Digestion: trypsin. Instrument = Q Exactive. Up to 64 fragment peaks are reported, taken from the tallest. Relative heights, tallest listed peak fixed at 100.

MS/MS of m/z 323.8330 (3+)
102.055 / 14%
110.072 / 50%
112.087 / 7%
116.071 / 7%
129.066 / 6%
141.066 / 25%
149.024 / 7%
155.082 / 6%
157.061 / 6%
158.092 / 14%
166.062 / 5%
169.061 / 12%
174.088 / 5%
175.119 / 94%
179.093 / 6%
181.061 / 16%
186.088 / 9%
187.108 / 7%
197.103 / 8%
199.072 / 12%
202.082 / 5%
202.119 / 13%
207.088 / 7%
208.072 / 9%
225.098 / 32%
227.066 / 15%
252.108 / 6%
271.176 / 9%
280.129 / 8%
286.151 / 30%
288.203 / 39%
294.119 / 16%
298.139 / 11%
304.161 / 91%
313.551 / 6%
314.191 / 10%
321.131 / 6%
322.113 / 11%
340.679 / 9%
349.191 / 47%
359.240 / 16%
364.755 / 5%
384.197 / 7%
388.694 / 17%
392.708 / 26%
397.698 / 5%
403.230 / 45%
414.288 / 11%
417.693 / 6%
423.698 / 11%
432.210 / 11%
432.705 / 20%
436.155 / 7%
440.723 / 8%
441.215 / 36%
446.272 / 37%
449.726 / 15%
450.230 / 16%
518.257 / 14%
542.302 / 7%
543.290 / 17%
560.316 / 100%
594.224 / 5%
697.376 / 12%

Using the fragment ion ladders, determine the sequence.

The precursor has m/z 323.8330 and charge 3+, which gives a neutral mass of 968.477 Da.

y series, reading in from the C-terminus, initial value water plus a proton (19.018):
y1 175.119: +156.101 = R
y2 288.203: +113.084 = L/I
y3 359.240: +71.037 = A
y4 446.272: +87.032 = S
y5 560.316: +114.044 = N
y6 697.376: +137.060 = H
Delta mass, final y ion to intact peptide (MH+): 272.11 = a gap that this step does not resolve

These steps get as far as <272.11>HNSALR, leaving the gaps open. L = Leu or Ile.

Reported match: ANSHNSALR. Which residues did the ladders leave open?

ANS accounts for the 272.11 gap (calc. 272.112).
Calculated mass 968.479 Da; observed 968.477 Da.

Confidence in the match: 99%
Peak labels: 110.072: imm. H, 112.087: imm. R-NH3, 158.092: a2, 169.061: b2-NH3, 174.088: int(NS-CO), 175.119: y1, 186.088: b2, 197.103: int(SH-CO), 202.082: int(NS), 207.088: int(SH-H2O), 225.098: int(SH), 252.108: int(HN), 271.176: y2-NH3, 288.203: y2, 340.679: y6-NH3^2, 349.191: y6^2, 359.240: y3, 384.197: y7-NH3^2, 392.708: y7^2, 440.723: y8-H2O^2, 441.215: y8-NH3^2, 446.272: y4, 449.726: y8^2, 450.230: y8^2 isotope, 542.302: y5-H2O, 543.290: y5-NH3, 560.316: y5, 594.224: b6-NH3, 697.376: y6